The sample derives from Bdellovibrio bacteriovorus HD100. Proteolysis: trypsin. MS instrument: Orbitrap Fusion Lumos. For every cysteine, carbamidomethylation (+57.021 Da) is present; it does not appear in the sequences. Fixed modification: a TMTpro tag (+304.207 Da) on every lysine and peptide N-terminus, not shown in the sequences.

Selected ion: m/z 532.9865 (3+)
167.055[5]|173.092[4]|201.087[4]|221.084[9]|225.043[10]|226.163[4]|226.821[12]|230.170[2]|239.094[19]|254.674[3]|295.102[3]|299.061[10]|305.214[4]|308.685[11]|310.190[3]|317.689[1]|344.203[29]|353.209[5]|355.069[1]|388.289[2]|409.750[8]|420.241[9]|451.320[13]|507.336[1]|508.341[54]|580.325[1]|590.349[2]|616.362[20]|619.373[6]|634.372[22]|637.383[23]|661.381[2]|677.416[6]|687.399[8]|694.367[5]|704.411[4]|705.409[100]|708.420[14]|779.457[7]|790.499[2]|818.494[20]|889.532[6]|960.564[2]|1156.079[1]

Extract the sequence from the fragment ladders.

With m/z 532.9865 and charge 3+, the precursor has a neutral mass of 1595.938 Da.

In the y series, reading runs from the C-terminus and begins at water plus a proton (19.018):
y1 451.320: +432.302 = K(+304.21)
y2 508.341: +57.021 = G
y3 637.383: +129.042 = E
y4 708.420: +71.037 = A
y5 779.457: +71.037 = A
From the last y ion to the whole peptide (MH+): 817.49 = residues left unassigned

From a start of one proton (1.007), the b ions read from the N-terminal end:
b1 420.241: +419.234 = D with the terminal +304.21
b3 634.372: +214.131 = a gap that fits L/I + T (order open)
b4 705.409: +71.037 = A
b5 818.494: +113.085 = L/I
b6 889.532: +71.038 = A
b7 960.564: +71.032 = A
Interval from the last b ion to the full peptide (MH+ less H2O): 618.37 = a gap that fits K(+304.21) + W (order open)

These steps get as far as D<gap 214.131>ALAAEGK, leaving the gaps open. Mass does not tell L from I, so L stands for either.

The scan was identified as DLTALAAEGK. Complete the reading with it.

- LT: calculated 214.132, observed 214.131
Whole peptide: calculated 1595.938 Da, measured 1595.938.

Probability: 99%
Assigned peaks: int(TA) = 173.092, int(AE) = 201.087, y1(2+) = 226.163, y2(2+) = 254.674, whole tag = 305.214, y3-H2O(2+) = 310.190, b1 = 420.241, y1 = 451.320, y2 = 508.341, b3-H2O = 616.362, y3-H2O = 619.373, b3 = 634.372, y3 = 637.383, a4 = 677.416, b4-H2O = 687.399, b4 = 705.409, y4 = 708.420, y5 = 779.457, a5 = 790.499, b5 = 818.494, b6 = 889.532, b7 = 960.564